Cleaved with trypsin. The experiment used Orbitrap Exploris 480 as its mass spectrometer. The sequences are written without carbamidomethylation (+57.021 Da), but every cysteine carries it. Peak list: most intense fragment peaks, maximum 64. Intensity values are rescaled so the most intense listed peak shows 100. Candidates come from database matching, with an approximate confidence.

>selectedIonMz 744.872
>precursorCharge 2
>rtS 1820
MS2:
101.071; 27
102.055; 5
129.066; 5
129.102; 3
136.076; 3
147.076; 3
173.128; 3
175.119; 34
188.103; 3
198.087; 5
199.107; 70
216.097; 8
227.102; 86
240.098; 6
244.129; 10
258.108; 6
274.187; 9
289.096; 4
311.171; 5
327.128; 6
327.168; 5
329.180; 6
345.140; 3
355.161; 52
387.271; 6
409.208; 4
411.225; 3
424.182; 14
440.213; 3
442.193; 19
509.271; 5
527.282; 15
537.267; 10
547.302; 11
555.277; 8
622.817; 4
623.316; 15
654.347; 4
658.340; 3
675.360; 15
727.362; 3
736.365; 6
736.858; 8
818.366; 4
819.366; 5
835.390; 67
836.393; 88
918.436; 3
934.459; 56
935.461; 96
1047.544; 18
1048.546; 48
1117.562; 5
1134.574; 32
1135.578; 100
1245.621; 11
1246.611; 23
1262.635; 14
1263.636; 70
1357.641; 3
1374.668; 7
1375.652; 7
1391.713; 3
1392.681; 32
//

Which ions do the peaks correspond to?
Q immonium	101.071
E immonium	102.055
y1	175.119
internal QS-28	188.103
internal QS-18	198.087
a2	199.107
internal QS	216.097
b2	227.102
internal EQ-18	240.098
internal EQ	258.108
y2	274.187
internal CQ	289.096
internal QSL-18	311.171
internal EQS-18	327.128
a3	327.168
internal QSL	329.180
internal EQS	345.140
b3	355.161
y3	387.271
b4-18	424.182
b4	442.193
a5	527.282
b5-18	537.267
y4	547.302
b5	555.277
y10-18^2	622.817
b6	654.347
y5-17	658.340
y5	675.360
y6-17	818.366
y6	835.390
y7	934.459
y8	1047.544
y9	1134.574
y10	1262.635

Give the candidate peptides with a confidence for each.
PEQSLVCQCLVR
Certainty: confident, 99%

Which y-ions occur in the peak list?
y1, y2, y3, y4, y5, y6, y7, y8, y9 and y10.

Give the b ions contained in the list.
b2, b3, b4, b5 and b6.

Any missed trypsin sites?
It has none.